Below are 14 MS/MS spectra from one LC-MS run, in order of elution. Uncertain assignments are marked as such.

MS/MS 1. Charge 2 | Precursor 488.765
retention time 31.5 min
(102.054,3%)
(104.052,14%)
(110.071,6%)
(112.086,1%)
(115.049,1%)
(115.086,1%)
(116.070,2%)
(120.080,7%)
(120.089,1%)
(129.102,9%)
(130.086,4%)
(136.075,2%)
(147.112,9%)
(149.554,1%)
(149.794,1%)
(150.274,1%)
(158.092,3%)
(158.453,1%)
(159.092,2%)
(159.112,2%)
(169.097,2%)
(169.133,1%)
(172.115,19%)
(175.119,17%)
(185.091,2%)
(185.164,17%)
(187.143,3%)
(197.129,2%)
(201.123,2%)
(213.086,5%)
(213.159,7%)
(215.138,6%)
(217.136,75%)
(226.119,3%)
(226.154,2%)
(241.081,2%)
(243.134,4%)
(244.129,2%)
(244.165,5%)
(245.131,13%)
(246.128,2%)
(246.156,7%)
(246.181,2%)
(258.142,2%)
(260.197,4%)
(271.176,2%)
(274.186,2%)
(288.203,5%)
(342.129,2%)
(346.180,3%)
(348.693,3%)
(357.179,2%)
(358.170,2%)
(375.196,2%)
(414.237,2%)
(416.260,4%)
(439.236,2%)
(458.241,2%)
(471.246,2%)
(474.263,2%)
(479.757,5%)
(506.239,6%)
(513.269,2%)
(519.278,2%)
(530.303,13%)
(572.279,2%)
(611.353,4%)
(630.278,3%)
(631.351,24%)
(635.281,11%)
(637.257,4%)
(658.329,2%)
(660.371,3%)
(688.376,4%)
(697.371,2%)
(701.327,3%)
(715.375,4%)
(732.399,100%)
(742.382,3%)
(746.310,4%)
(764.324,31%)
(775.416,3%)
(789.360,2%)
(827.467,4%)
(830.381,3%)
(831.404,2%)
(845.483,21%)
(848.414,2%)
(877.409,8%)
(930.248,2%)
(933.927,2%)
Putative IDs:
1. MLTTNQIR (confidence 99%)
PTMs: none; Elemental formula: C40H73N13O13S; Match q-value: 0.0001; Precursor neutral mass: 975.515 Da; Order not fixed by the main ion series: none
Matched peaks:
104.052: imm M
112.086: imm R-NH3
158.092: y1-NH3
175.119: y1
187.143: int. LT-CO
197.129: int. LT-H2O
215.138: int. LT
217.136: a2
245.131: b2
271.176: y2-NH3
288.203: y2
346.180: b3
414.237: y7-H2O++
416.260: y3
479.757: p-H2O++
530.303: y4
631.351: y5
715.375: y6-NH3
732.399: y6
827.467: y7-H2O
845.483: y7

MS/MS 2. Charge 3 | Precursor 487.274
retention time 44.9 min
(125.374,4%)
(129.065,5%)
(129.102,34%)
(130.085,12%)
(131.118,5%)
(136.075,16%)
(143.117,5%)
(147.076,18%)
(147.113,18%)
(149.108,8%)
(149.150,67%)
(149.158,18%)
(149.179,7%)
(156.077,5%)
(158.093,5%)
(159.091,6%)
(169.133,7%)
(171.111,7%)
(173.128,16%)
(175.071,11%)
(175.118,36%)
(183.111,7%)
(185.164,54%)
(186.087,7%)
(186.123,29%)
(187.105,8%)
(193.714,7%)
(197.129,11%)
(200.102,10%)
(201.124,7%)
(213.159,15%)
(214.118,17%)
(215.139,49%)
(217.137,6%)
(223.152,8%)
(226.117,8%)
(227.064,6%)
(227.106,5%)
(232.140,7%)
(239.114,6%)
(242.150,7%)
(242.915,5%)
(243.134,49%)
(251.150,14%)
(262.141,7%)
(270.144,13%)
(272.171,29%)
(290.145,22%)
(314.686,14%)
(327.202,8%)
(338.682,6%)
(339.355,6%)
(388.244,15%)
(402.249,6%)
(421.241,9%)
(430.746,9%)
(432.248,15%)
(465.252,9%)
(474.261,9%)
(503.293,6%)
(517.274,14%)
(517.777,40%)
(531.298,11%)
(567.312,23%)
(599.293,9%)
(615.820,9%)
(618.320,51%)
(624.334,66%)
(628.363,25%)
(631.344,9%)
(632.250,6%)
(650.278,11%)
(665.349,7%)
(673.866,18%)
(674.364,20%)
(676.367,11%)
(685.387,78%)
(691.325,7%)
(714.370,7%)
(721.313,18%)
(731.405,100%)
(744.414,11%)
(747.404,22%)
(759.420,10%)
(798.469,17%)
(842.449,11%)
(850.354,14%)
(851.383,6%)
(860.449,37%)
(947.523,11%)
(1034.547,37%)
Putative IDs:
1. IVNVSSLAH[Carbamidomethyl]HLGR (confidence 40%)
2. IVNVSSLAHH[Carbamidomethyl]LGR (confidence 30%)
Positional isomers that this scan does not fully resolve.
Precursor neutral mass: 1458.800 Da
Matched peaks (first sequence):
158.093: y1-NH3
175.118: y1
185.164: a2
213.159: b2
232.140: y2
327.202: b3
338.682: y5++
430.746: y7++
465.252: y4-NH3
474.261: y8++
517.777: y9++
567.312: y10++
615.820: y11-NH3++
624.334: y11++
665.349: y12-NH3++
673.866: y12++
674.364: y12++ iso1
676.367: y5
747.404: y6
947.523: y8
1034.547: y9

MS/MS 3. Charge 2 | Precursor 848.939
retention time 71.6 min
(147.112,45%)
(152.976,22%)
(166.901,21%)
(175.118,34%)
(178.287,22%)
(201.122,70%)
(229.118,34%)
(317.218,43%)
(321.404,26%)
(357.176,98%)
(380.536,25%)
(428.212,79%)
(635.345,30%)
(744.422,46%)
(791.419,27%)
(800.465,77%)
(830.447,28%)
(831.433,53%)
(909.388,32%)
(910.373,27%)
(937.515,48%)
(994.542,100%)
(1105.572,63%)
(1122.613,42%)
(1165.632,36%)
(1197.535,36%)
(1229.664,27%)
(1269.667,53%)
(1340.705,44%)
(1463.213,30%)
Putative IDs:
1. DLQAFQGHGAGNLAGLK (confidence 99%)
PTMs: none; Elemental formula: C74H117N23O23; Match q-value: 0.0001; Precursor neutral mass: 1695.863 Da; Order not fixed by the main ion series: G9-A14, G15-L16
Matched peaks:
147.112: y1
201.122: a2
229.118: b2
317.218: y3
357.176: b3
428.212: b4
635.345: y13++
791.419: y16++
800.465: y9
937.515: y10
994.542: y11
1105.572: y12-NH3
1122.613: y12
1269.667: y13
1340.705: y14

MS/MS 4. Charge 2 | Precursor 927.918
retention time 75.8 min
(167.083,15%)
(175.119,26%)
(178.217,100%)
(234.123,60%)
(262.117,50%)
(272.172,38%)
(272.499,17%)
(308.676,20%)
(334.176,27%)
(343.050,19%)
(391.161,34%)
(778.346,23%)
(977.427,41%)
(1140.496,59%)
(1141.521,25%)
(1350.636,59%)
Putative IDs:
1. NFENPIYAQMENEQK (confidence 90%)
PTMs: none; Elemental formula: C80H119N21O28S; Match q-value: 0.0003; Precursor neutral mass: 1853.821 Da; Order not fixed by the main ion series: N1-F2, P5-I6, A8-Q9, M10-K15
Matched peaks:
234.123: a2
262.117: b2
391.161: b3
778.346: y6
977.427: y8
1140.496: y9
1350.636: y11

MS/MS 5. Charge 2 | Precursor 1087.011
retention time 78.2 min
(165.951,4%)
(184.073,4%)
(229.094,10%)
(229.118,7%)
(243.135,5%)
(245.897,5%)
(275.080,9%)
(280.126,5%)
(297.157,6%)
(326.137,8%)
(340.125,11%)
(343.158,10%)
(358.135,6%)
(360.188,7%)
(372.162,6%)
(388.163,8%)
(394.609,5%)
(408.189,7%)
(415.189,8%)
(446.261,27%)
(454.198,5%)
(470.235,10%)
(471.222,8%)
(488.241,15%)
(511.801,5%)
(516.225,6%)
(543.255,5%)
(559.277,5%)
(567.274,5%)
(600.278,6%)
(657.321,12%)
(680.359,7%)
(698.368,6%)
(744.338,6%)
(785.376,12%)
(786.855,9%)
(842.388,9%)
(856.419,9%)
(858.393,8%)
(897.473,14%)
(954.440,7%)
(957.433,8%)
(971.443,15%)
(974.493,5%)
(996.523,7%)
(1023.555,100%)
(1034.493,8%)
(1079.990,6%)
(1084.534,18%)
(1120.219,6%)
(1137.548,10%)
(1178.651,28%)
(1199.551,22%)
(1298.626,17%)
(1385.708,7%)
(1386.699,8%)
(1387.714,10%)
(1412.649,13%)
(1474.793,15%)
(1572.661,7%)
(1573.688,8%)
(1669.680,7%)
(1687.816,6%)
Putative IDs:
1. LEGGKGDQADLDVNC[Carbamidomethyl]LQNNL (confidence 99%)
PTMs: carbamidomethylation on C15; Elemental formula: C88H145N27O35S; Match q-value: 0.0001; Precursor neutral mass: 2172.007 Da; Order not fixed by the main ion series: L1-E2, G3-D7, N18-L20
Matched peaks:
229.118: y2-NH3
243.135: b2
343.158: y3-NH3
360.188: y3
388.163: int. NC[Carbamidomethyl]L
470.235: y4-H2O
471.222: y4-NH3
488.241: y4
516.225: int. NC[Carbamidomethyl]LQ
600.278: b12++
657.321: b7
744.338: y6-NH3
785.376: b8
786.855: b15++
856.419: b9
858.393: y7-NH3
957.433: y8-NH3
971.443: b10
1084.534: b11
1199.551: b12
1298.626: b13
1412.649: b14

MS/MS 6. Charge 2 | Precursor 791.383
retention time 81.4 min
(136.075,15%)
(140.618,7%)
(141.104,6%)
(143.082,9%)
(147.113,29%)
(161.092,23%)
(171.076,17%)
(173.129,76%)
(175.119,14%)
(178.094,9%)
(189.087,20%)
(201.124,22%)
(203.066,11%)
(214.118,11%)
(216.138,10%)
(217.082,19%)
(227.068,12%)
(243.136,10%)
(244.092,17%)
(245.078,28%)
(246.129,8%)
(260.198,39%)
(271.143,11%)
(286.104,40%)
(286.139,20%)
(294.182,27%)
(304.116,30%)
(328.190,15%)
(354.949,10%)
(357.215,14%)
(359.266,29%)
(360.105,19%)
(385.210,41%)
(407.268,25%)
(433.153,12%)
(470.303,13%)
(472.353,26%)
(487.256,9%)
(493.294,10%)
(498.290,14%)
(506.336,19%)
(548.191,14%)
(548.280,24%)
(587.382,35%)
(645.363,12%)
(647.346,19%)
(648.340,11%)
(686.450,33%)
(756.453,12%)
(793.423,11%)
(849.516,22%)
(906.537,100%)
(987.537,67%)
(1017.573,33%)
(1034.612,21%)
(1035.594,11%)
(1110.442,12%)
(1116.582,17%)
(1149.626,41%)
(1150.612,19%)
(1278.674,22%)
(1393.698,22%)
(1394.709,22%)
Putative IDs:
1. TSDEDQGYVDLVIK (confidence 99%)
PTMs: none; Elemental formula: C68H108N16O27; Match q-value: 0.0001; Precursor neutral mass: 1580.751 Da; Order not fixed by the main ion series: T1-S2
Matched peaks:
136.075: imm Y
147.113: y1
161.092: a2
171.076: b2-H2O
189.087: b2
203.066: int. SD
217.082: int. DE-CO
227.068: int. DE-H2O
245.078: int. DE
260.198: y2
286.104: b3-H2O
304.116: b3
328.190: int. VDL
359.266: y3
360.105: int. DED
433.153: b4
472.353: y4
548.191: b5
587.382: y5
686.450: y6
849.516: y7
906.537: y8
1017.573: y9-NH3
1034.612: y9
1110.442: b10
1149.626: y10
1278.674: y11
1393.698: y12
1394.709: y12 iso1

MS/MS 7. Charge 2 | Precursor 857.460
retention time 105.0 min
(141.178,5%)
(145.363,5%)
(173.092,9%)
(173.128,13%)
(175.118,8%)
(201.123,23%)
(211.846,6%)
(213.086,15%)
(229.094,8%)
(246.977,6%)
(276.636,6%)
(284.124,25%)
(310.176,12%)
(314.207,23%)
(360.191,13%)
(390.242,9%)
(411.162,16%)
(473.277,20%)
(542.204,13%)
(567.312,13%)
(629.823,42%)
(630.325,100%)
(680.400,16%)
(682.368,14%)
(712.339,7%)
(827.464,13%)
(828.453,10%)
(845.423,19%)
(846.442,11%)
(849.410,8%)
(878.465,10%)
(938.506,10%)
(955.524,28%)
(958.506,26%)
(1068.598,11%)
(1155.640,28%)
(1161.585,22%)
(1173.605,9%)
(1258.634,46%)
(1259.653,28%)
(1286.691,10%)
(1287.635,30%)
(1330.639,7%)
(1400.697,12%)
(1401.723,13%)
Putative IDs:
1. SLLIDDVIYHEAAVR (confidence 99%)
PTMs: none; Elemental formula: C77H124N20O24; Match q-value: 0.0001; Precursor neutral mass: 1712.905 Da; Order not fixed by the main ion series: S1-L2, D5-V7, H10-V14
Matched peaks:
173.128: a2
175.118: y1
201.123: b2
314.207: b3
682.368: y6
845.423: y7
958.506: y8
1287.635: y11
1400.697: y12

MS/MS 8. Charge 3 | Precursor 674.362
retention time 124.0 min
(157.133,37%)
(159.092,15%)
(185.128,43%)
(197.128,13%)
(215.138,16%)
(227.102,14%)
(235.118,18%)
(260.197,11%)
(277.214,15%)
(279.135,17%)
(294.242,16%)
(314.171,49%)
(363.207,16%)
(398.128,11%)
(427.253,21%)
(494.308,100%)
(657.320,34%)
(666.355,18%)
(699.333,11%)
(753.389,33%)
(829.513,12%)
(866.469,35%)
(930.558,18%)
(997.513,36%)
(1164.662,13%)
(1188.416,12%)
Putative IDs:
1. LAEILGADLQMLSGDPHLK (confidence 99%)
PTMs: none; Elemental formula: C89H149N23O28S; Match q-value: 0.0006; Precursor neutral mass: 2020.064 Da; Order not fixed by the main ion series: L1-A2, L5-Q10, G14-D15, P16-H17, L18-K19
Matched peaks:
157.133: a2
185.128: b2
235.118: int. PH
260.197: y2
314.171: b3
427.253: b4
494.308: y4
666.355: y6
753.389: y7
866.469: y8
997.513: y9

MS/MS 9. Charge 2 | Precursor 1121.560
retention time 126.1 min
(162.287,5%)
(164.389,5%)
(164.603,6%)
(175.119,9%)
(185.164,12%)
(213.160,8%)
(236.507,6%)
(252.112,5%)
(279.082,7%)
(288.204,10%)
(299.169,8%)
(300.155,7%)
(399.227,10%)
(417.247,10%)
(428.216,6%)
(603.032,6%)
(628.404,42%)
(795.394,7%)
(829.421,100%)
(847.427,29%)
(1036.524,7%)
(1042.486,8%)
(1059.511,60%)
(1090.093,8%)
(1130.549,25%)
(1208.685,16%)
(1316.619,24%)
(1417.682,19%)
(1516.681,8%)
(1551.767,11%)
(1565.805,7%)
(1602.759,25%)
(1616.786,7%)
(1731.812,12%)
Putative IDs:
1. LVEGLQGQTWAPDW[Oxidation]VEELR (confidence 70%)
Precursor neutral mass: 2241.105 Da
Matched peaks:
175.119: y1
185.164: a2
213.160: b2
288.204: y2
299.169: int. GLQ
300.155: int. EGL
399.227: b4
417.247: y3
428.216: int. EGLQ
829.421: y6-H2O
847.427: y6
1042.486: y8-NH3
1059.511: y8
1130.549: y9
1316.619: y10
1417.682: y11
1602.759: y13

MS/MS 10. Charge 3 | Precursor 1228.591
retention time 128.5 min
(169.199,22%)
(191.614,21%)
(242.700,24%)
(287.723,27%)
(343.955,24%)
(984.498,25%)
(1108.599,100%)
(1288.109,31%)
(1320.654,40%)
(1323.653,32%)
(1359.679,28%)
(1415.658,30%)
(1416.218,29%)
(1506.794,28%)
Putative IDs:
1. FYSPNIMALASSQVGEDSLSHQPDPAIGVHLMDR with an M+1 precursor (confidence 60%)
Precursor neutral mass: 3682.751 Da (M+1 peak)
Matched peaks:
1108.599: y10
1288.109: b24++
1320.654: y12
1323.653: y25++

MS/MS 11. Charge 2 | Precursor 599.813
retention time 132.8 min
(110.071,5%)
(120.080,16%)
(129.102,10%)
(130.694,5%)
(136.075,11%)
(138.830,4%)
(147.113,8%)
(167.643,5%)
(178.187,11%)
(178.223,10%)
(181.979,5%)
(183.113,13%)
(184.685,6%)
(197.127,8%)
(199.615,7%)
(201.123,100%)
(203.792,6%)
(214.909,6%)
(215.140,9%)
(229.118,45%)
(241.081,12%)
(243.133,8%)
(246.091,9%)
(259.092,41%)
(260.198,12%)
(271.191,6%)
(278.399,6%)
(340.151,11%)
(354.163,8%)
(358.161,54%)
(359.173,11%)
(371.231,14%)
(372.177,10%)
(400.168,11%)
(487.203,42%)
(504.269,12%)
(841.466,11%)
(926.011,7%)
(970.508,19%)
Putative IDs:
1. DIEEIID[Dehydrated]ELK (confidence 40%)
2. DIEEIIDE[Dehydrated]LK (confidence 20%)
3. DIEE[Dehydrated]IIDELK (confidence 20%)
Positional isomers that this scan does not fully resolve.
Precursor neutral mass: 1197.611 Da
Matched peaks (first sequence):
129.102: y1-H2O
147.113: y1
201.123: a2
215.140: int. IE-CO
229.118: b2
241.081: int. EE-H2O
243.133: int. IE
259.092: int. EE
260.198: y2
340.151: b3-H2O
354.163: int. IEE-H2O
358.161: b3
371.231: y3-H2O
372.177: int. IEE
487.203: b4
841.466: y7
970.508: y8

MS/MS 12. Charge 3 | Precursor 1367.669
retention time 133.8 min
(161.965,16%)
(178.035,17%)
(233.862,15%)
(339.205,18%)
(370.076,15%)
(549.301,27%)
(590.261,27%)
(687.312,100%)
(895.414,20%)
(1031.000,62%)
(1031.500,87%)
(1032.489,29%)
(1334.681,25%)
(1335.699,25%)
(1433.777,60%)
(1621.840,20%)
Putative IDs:
1. ITSVVQQHQEALVPAQPQLNVC[Carbamidomethyl]NWAVMNWAPPGC[Carbamidomethyl]EK with an M+1 precursor (confidence 60%)
Precursor neutral mass: 4099.985 Da (M+1 peak)
Matched peaks:
339.205: int. PQL
590.261: y5
687.312: y6
1334.681: b12
1433.777: b13

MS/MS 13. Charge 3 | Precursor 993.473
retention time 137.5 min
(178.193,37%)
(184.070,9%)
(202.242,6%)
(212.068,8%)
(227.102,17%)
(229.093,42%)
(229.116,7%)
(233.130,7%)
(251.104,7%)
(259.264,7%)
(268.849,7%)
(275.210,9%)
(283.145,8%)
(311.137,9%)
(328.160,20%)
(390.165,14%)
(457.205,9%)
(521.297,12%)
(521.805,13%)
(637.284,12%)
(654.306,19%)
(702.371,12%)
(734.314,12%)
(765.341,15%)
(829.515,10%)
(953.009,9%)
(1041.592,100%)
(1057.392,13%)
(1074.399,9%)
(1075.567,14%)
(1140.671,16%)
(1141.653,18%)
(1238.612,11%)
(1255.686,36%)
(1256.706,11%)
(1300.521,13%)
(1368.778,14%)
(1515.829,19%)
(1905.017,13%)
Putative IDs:
1. NNVGM[Oxidation]SYEYPEYFLDVPDLDNVIKK (confidence 90%)
PTMs: oxidation on M5; Elemental formula: C135H200N30O44S; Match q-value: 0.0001; Precursor neutral mass: 2977.397 Da; Order not fixed by the main ion series: G4-Y9, P10-E11, P17-D18, L19-I23
Matched peaks:
212.068: b2-NH3
227.102: int. PE
229.093: b2
251.104: int. SY
275.210: y2
311.137: b3-NH3
328.160: b3
390.165: int. EYP
521.297: y9++
654.306: int. PDLDNV
765.341: int. PEYFLD
829.515: y7
953.009: y16++
1041.592: y9
1057.392: b9-NH3
1074.399: b9
1140.671: y10
1255.686: y11
1300.521: b11
1368.778: y12
1515.829: y13
1905.017: y16

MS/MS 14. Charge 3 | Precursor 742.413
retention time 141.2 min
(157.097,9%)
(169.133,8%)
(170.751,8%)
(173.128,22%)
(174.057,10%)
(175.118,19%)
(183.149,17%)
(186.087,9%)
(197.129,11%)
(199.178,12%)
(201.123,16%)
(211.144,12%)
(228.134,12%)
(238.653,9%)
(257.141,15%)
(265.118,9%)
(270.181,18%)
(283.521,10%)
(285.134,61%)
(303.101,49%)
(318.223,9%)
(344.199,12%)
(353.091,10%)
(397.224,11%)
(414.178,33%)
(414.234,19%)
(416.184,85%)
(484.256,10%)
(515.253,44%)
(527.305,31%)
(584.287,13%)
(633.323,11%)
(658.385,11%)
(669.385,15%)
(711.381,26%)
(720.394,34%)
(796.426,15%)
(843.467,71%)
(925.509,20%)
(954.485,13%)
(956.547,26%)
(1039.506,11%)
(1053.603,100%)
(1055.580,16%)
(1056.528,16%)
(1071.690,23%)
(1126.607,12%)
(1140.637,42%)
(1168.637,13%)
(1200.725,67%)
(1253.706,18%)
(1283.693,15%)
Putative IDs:
1. AAAGSPVFLSALSPLGQQLLER (confidence 90%)
PTMs: none; Elemental formula: C100H165N27O30; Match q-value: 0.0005; Precursor neutral mass: 2224.217 Da; Order not fixed by the main ion series: A1-A11, G16-Q17, Q18-E21
Matched peaks:
175.118: y1
527.305: y9++
658.385: y5
796.426: b9-H2O
843.467: y7
956.547: y8
1053.603: y9
1140.637: y10
1253.706: y11

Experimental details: Origin (species): Homo sapiens. Sample details: material: retinal pigment epithelium, organelle-enriched fraction; clinical group: early AMD (Minnesota Grading System stage 2). Digestion of the proteins employed trypsin. The data come from Orbitrap Fusion Lumos.